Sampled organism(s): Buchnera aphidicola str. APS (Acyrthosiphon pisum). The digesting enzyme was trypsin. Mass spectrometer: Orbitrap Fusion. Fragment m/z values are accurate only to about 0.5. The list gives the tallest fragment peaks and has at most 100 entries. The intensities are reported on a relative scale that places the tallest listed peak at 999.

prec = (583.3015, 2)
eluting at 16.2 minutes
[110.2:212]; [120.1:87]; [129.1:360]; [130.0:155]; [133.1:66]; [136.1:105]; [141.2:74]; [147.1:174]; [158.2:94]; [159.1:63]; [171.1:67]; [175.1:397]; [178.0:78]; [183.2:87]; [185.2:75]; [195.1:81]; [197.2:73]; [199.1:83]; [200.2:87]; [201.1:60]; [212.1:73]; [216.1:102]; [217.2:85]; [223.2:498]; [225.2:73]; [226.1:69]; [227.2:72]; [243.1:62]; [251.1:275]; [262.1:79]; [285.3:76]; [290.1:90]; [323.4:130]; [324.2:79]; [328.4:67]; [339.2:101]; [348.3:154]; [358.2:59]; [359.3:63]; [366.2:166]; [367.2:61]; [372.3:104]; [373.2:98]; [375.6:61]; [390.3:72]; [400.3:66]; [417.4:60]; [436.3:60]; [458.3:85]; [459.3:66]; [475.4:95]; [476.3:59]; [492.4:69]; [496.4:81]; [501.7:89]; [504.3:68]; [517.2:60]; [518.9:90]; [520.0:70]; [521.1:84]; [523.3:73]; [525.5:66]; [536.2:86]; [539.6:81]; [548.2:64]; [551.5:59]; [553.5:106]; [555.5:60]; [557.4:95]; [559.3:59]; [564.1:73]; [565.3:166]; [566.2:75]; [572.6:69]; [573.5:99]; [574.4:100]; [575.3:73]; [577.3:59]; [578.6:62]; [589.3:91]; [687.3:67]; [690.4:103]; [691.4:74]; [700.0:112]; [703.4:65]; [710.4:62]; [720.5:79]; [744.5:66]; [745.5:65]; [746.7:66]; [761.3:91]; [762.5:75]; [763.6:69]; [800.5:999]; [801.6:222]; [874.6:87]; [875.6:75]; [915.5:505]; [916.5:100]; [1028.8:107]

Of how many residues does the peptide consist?
The peptide has 10 residues.

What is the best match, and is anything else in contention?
{"HIDPNITAER": "99%"}

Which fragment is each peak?
  175.1 y1
  223.2 a2
  251.1 b2
  358.2 y3-17
  366.2 b3
  458.3 y4-18 or y8^2
  476.3 y4
  496.4 b9^2
  559.3 b5-18
  574.4 p-18^2
  577.3 b5
  589.3 y5
  690.4 b6
  703.4 y6
  800.5 y7
  801.6 y7 isotope
  915.5 y8
  916.5 y8 isotope

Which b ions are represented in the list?
b2, b3, b5, b6 and b9.

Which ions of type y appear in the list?
y1, y4, y5, y6, y7 and y8.